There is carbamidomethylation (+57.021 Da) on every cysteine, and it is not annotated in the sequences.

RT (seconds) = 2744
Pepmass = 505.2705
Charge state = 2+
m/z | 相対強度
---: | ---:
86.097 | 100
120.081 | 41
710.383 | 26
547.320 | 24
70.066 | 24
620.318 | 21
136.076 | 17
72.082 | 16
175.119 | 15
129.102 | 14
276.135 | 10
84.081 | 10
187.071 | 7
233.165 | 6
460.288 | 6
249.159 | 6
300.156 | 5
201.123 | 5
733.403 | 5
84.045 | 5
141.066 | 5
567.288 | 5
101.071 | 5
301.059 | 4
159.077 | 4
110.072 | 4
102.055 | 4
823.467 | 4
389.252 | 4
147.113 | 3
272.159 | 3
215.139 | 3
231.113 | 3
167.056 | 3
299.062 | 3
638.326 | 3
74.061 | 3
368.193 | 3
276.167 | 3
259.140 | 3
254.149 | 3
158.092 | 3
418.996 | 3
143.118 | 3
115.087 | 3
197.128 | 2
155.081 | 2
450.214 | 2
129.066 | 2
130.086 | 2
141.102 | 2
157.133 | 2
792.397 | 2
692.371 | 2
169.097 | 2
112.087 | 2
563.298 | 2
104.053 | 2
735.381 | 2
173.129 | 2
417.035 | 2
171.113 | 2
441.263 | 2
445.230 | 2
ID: ADIYSALTR (99%)
Mods: none | Monoisotopic mass: 1008.5240 Da | Bond coverage: 7 of 8 | Precursor neutral mass: 1008.526 Da
Fragment matches: y1 +R 175.119; y2 +T 276.167; y3 +L 389.252; y4 +A 460.288; y5 +S 547.320; y6 +Y 710.383; y7 +I 823.467; b2 +AD 187.071; b3 +I 300.156; y1-NH3 158.092; y2-NH3 259.140; y6-H2O 692.371; a2 159.077; a3 272.159; internal LT-H2O 197.128; internal LT 215.139; immonium T 74.061; immonium L/I 86.097; immonium R-NH3 112.087; immonium Y 136.076
Another precursor seems to contribute: LKTLGLPGPAGYATR, charge 3, m/z 505.63; its peaks: y5 567.288; y6 638.326; y7 735.381; y8 792.397

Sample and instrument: The sample was obtained from Moorella thermoacetica ATCC 39073. Recorded for this sample: strain: ATCC 39073; material: spores; treatment: sporulation at 55 °C; medium: meat liver agar; extract: total spore protein extract. Proteolytic enzyme: trypsin. MS2 spectra: HCD, acquired on Exactive Plus.